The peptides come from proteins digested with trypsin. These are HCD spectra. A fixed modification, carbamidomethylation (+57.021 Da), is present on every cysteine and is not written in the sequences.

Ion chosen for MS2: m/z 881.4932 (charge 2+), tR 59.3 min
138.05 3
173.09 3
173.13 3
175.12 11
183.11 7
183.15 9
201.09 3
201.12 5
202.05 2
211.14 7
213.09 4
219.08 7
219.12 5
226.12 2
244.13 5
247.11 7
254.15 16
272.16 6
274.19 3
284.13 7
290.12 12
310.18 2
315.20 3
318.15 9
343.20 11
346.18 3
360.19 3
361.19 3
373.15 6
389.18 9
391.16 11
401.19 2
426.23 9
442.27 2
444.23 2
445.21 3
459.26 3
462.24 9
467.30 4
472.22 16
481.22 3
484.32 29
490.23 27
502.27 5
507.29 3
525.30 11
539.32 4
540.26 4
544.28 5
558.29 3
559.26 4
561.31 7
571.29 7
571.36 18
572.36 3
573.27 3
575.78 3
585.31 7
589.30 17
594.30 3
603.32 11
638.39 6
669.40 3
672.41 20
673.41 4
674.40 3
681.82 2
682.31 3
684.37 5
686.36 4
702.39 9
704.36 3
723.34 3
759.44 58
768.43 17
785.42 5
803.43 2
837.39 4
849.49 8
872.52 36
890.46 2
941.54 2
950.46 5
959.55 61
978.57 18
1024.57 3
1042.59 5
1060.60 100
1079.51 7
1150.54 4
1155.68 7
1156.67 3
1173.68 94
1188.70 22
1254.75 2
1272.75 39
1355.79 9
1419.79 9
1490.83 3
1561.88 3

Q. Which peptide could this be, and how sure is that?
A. VTAAM(ox)VLTSLSTSPLVR - 0.99

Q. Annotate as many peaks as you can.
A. {"int(TA)": 173.09, "a2": 173.13, "y1": 175.12, "b2-H2O": 183.11, "int(PL-CO)": 183.15, "b2": 201.12, "int(PL)": 211.14, "int(AM(ox))": 219.08, "int(M(ox)V-CO)": 219.12, "int(TAA-H2O)": 226.12, "int(TAA)": 244.13, "int(M(ox)V)": 247.11, "b3-H2O": 254.15, "b3": 272.16, "y2": 274.19, "int(AAM(ox))": 290.12, "a4": 315.20, "int(AM(ox)V)": 318.15, "b4": 343.20, "int(M(ox)VL)": 360.19, "int(AAM(ox)V)": 389.18, "int(TAAM(ox))": 391.16, "b5-CH4SO": 426.23, "a5": 462.24, "y4-NH3": 467.30, "b5-H2O": 472.22, "y4": 484.32, "b5": 490.23, "b6-CH4SO": 525.30, "a6": 561.31, "b6-H2O": 571.29, "b6": 589.30, "b7-H2O": 684.37, "b7": 702.39, "y7": 759.44, "b8-H2O": 785.42, "b8": 803.43, "prec-CH4SO 2+": 849.49, "y8": 872.52, "b9": 890.46, "y9-H2O": 941.54, "y9": 959.55, "y10-H2O": 1042.59, "y10": 1060.60, "y11-H2O": 1155.68, "y11-NH3": 1156.67, "y11": 1173.68, "y12-H2O": 1254.75, "y12": 1272.75, "y13-CH4SO": 1355.79, "y13": 1419.79, "y14": 1490.83}

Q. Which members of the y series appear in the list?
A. y1, y2, y4, y7, y8, y9, y10, y11, y12, y13 and y14.

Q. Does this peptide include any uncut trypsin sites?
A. There are none.

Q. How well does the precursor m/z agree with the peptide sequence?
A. Computed m/z 881.4926, giving +0.7 ppm error.